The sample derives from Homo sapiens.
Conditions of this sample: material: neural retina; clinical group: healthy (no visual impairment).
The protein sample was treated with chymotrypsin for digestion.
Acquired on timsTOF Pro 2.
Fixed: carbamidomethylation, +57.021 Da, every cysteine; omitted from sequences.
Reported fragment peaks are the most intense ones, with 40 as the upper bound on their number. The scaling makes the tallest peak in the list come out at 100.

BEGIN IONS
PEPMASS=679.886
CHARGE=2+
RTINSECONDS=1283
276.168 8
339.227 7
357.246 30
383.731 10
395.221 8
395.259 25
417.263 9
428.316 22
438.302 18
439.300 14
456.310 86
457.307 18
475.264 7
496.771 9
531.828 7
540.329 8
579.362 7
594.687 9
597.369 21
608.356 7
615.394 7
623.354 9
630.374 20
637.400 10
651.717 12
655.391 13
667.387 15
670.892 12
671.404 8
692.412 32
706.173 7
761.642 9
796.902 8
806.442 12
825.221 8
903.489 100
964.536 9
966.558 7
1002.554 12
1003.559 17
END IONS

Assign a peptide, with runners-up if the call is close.
1. VEKVPNPSLKTF (prob. 99%)

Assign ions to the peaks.
903.49 = y8; 692.41 = y6; 597.37 = b11 2+; 630.37 = y11 2+; 667.39 = b6; 670.89 = parent-H2O 2+; 1002.55 = y9; 806.44 = y7; 964.54 = b9; 671.40 = parent-H2O 2+ isotope; 395.22 = y3